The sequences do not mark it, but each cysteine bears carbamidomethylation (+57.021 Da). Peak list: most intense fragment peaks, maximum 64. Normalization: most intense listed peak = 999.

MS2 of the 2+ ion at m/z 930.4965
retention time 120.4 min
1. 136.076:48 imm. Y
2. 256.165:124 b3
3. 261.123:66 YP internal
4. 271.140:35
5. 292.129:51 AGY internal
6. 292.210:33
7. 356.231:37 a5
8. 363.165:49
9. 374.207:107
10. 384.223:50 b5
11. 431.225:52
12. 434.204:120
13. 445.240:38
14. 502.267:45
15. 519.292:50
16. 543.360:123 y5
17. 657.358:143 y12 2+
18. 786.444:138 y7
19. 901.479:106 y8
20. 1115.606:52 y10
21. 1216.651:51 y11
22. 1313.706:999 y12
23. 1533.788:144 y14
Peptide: AALAGYPTTLDQDLAALR
Confidence: confident
Chemical formula: C82H134N22O27
Monoisotopic mass: 1858.9789 Da
Mass error: -0.2 ppm
Matched intensity: 80%
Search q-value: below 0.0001
Source protein: Rubisco LSMT substrate-binding domain-containing protein (CHLRE_16g661350v5, A0A2K3CTJ0)
Protein's organism: Chlamydomonas reinhardtii
Precursor neutral mass: 1858.978 Da

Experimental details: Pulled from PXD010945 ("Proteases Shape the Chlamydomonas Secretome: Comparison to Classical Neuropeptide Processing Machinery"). The biological material was derived from Chlamydomonas reinhardtii. Sample conditions: material: soluble secretome of mating gametes; extract: SDS-PAGE gel slice, tryptic digest. Proteins were cut into peptides with trypsin. Instrument = Orbitrap Fusion.